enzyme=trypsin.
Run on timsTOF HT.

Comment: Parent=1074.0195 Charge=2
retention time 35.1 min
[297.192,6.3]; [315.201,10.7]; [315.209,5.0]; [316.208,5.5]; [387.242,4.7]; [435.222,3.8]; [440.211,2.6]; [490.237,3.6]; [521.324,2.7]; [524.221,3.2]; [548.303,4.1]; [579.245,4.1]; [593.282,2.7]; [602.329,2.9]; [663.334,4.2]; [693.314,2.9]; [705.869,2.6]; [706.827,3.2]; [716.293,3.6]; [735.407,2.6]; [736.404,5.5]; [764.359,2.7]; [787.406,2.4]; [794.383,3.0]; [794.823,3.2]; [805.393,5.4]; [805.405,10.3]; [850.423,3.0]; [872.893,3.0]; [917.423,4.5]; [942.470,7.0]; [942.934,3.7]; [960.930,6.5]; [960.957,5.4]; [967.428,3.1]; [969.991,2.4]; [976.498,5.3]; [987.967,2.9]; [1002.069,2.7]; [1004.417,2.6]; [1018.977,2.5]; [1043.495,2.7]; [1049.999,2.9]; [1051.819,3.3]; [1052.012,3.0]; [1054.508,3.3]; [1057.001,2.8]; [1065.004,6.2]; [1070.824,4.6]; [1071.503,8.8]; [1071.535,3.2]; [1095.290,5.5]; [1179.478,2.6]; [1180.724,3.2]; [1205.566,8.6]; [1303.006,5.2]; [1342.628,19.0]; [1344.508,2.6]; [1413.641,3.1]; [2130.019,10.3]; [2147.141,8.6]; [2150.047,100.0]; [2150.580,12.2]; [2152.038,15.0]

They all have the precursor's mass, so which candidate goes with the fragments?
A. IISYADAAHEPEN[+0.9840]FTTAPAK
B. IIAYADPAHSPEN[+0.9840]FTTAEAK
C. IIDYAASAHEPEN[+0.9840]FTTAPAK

A - IISYADAAHEPEN[+0.9840]FTTAPAK.

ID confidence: 0.98
Assigned peaks: 297.192 -> y3-H2O, 315.201 -> y3, 435.222 -> internal-ISYA, 548.303 -> b5, 663.334 -> b6, 706.827 -> b13++, 735.407 -> y7, 787.406 -> b8-H2O, 805.405 -> b8, 850.423 -> y8, 872.893 -> b16-NH3++, 917.423 -> y17++, 942.470 -> b9, 960.930 -> y18++, 1065.004 -> precursor-H2O++, 1071.503 -> b10, 1205.566 -> y11, 1342.628 -> y12, 1413.641 -> y13